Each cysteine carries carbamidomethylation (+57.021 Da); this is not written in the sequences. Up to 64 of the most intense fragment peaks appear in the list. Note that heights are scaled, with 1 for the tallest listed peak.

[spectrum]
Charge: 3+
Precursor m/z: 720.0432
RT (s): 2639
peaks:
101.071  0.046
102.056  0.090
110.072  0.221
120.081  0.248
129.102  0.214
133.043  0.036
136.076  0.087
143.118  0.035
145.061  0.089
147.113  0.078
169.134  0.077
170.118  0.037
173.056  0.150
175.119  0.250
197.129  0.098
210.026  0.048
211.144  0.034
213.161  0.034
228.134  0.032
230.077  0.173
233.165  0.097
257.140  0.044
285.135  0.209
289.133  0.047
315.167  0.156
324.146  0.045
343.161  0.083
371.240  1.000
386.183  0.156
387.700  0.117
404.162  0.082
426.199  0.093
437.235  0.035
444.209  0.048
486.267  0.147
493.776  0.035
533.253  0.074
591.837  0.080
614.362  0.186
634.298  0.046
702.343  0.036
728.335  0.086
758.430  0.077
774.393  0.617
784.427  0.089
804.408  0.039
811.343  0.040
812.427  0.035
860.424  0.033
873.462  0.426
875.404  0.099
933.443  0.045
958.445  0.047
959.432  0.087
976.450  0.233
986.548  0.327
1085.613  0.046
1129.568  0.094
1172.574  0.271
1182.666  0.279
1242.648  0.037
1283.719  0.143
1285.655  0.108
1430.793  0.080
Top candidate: [+43.0058]-EGITFHFTPVLVCKDPVR - good, 90%
Mods: carbamylation on the N-terminus
Elemental formula: C98H152N26O27S
Bond coverage: 16 of 17
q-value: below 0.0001
Protein match: ADP-dependent glucokinase (Adpgk, Q8VDL4)
Taxon: Mus musculus
Neutral mass: 2157.108 Da
Residues the ladder does not order: P16-V17
Ions assigned: {"102.056": "E immonium", "110.072": "H immonium", "120.081": "F immonium", "133.043": "C(cam) immonium", "145.061": "a(1)", "169.134": "PV-CO internal", "173.056": "b(1)", "175.119": "y(1)", "197.129": "PV internal", "213.161": "VL internal", "230.077": "b(2)", "257.140": "FH-CO internal", "285.135": "FH internal", "289.133": "CK internal", "315.167": "a(3)", "343.161": "b(3)", "371.240": "y(3)", "386.183": "TFH internal", "387.700": "y(6)++", "404.162": "CKD internal", "426.199": "b(4)-H2O", "437.235": "y(7)++", "444.209": "b(4)", "486.267": "y(4)", "493.776": "y(8)++", "533.253": "TFHF internal", "591.837": "y(10)++", "614.362": "y(5)", "728.335": "b(6)", "774.393": "y(6)", "784.427": "y(13)++", "873.462": "y(7)", "875.404": "b(7)", "958.445": "b(8)-H2O", "976.450": "b(8)", "986.548": "y(8)", "1085.613": "y(9)", "1172.574": "b(10)", "1182.666": "y(10)", "1283.719": "y(11)", "1285.655": "b(11)", "1430.793": "y(12)"}

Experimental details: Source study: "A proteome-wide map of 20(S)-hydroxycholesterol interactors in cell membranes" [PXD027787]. The sample analysed here came from Mus musculus. Experimental condition: strain: NIH3T3; material: cell lysate; extract: biotinylated 20(S)-hydroxycholesterol probe pulldown. Proteins were proteolysed with trypsin. Note that fragmentation was by HCD.